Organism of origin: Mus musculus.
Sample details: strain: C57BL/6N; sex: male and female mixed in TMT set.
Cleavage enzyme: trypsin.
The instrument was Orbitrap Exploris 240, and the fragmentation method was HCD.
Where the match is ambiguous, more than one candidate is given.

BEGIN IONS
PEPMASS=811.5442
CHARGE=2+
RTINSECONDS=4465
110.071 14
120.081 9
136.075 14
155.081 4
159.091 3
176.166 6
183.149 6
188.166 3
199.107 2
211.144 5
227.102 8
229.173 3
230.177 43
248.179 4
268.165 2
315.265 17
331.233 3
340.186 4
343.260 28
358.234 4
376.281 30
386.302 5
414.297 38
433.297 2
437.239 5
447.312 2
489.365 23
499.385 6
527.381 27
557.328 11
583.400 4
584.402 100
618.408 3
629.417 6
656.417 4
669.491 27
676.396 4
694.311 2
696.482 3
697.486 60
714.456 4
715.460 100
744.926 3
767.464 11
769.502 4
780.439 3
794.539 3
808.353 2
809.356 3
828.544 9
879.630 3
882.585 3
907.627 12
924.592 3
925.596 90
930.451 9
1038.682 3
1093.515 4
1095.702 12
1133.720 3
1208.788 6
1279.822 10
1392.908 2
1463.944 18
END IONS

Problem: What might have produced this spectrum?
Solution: [+229.1629]-IALGIPLPEIK[+229.1629]
P(correct): 90%

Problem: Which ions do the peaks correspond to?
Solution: 183.15 -> IP-CO internal; 199.11 -> PE-CO internal; 211.14 -> IP internal; 227.10 -> PE internal; 268.17 -> GIP internal; 315.27 -> a1; 340.19 -> LPE internal; 343.26 -> b1; 376.28 -> y1; 386.30 -> a2; 414.30 -> b2; 437.24 -> PLPE internal; 489.37 -> y2; 499.39 -> a3; 527.38 -> b3; 584.40 -> b4; 618.41 -> y3; 669.49 -> a5; 697.49 -> b5; 715.46 -> y4; 794.54 -> b6; 828.54 -> y5; 879.63 -> a7; 907.63 -> b7; 925.60 -> y6; 1038.68 -> y7; 1095.70 -> y8; 1133.72 -> b9; 1208.79 -> y9; 1279.82 -> y10

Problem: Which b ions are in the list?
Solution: b1, b2, b3, b4, b5, b6, b7 and b9.